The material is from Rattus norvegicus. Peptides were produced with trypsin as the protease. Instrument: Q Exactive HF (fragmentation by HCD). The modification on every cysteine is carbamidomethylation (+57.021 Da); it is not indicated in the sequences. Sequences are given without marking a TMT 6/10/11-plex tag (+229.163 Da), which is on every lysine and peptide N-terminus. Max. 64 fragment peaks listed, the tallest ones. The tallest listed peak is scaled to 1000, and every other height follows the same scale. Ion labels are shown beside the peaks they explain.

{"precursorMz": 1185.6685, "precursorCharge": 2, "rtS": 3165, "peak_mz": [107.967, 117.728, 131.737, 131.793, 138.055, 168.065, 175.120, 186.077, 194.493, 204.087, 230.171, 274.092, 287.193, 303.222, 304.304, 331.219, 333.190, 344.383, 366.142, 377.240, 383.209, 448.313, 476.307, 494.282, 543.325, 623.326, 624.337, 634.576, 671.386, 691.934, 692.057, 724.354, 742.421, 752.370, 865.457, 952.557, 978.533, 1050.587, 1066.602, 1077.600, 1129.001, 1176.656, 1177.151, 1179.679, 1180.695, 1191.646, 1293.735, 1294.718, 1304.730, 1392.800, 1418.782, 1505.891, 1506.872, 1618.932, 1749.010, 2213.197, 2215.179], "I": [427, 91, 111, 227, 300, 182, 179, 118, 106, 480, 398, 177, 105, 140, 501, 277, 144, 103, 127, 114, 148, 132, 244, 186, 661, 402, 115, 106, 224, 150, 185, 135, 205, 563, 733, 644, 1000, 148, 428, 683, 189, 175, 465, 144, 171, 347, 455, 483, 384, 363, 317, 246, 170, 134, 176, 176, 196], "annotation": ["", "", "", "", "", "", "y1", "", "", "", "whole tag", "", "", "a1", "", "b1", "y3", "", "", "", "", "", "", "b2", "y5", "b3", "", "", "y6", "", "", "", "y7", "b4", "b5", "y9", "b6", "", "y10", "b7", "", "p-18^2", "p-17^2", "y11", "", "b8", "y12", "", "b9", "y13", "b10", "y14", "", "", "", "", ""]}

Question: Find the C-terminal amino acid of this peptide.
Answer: R, that is, arginine.

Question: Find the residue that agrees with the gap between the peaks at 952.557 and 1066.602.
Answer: A difference of 114.045 is observed; it matches asparagine (N), residue mass 114.043.

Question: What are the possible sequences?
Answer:
  TYEELLVNLNPIAQPLASR - 99%

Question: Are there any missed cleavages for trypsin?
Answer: It has none.

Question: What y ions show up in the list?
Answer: y1, y3, y5, y6, y7, y9, y10, y11, y12, y13 and y14.

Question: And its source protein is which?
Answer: H/ACA ribonucleoprotein complex subunit 2 (Nhp2, A6HE60), residues 23 to 41.

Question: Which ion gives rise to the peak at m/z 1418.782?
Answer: m/z 1418.782 is assigned as b10, that is, the first 10 residues (TYEELLVNLN), charge 1+.